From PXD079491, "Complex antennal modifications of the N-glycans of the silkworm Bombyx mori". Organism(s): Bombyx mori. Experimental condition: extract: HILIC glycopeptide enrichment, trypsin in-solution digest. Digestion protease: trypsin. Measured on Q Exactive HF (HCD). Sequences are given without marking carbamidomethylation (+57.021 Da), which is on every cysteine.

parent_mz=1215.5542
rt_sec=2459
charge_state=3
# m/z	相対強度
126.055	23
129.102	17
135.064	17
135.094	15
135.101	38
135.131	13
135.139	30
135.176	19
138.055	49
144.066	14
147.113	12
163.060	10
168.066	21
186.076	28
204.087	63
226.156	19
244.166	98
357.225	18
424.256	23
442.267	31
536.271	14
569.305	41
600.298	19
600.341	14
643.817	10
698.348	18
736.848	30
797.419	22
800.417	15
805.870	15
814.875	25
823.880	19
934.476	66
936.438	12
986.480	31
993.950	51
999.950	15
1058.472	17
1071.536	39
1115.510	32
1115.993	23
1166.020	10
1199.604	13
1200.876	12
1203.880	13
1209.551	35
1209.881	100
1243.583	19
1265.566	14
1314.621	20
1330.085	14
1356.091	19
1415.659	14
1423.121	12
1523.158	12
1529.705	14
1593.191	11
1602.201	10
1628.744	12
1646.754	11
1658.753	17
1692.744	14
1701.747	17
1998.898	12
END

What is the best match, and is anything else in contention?
TVRPDEVHHQSGESSPQDENTAQEGEAEGTPTPK
Reliability: almost certain

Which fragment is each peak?
147.113 -> y1 | 244.166 -> y2 | 442.267 -> y4 | 600.341 -> y6 | 800.417 -> y8 | 986.480 -> y10 | 1243.583 -> y12 | 1314.621 -> y13 | 1415.659 -> y14 | 1529.705 -> y15 | 1658.753 -> y16 | 1998.898 -> y19 | 999.950 -> y19^2 | 1356.091 -> y26^2 | 357.225 -> b3 | 569.305 -> b5 | 698.348 -> b6 | 797.419 -> b7 | 934.476 -> b8 | 1071.536 -> b9 | 536.271 -> b9^2 | 1199.604 -> b10 | 600.298 -> b10^2 | 643.817 -> b11^2 | 736.848 -> b13^2 | 1646.754 -> b15 | 823.880 -> b15^2 | 936.438 -> b17^2 | 993.950 -> b18^2 | 1058.472 -> b19^2 | 1166.020 -> b21^2 | 1265.566 -> b23^2 | 1330.085 -> b24^2 | 1423.121 -> b26^2 | 1523.158 -> b28^2 | 1602.201 -> b30^2 | 129.102 -> y1-H2O | 226.156 -> y2-H2O | 424.256 -> y4-H2O | 1628.744 -> b15-H2O | 814.875 -> b15-H2O^2 | 1593.191 -> b30-H2O^2 | 1692.744 -> b32-NH3^2 | 1209.551 -> prec-H2O^3 | 1209.881 -> prec-NH3^3

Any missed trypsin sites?
None were missed.

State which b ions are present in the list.
b3, b5, b6, b7, b8, b9, b10, b11, b13, b15, b17, b18, b19, b21, b23, b24, b26, b28 and b30.

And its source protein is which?
Constitutive coactivator of PPAR-gamma-like protein 1 (A0A8R2DP16), residues 848 to 881; number of other genes with the same peptide: 1.

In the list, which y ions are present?
y1, y2, y4, y6, y8, y10, y12, y13, y14, y15, y16, y19 and y26.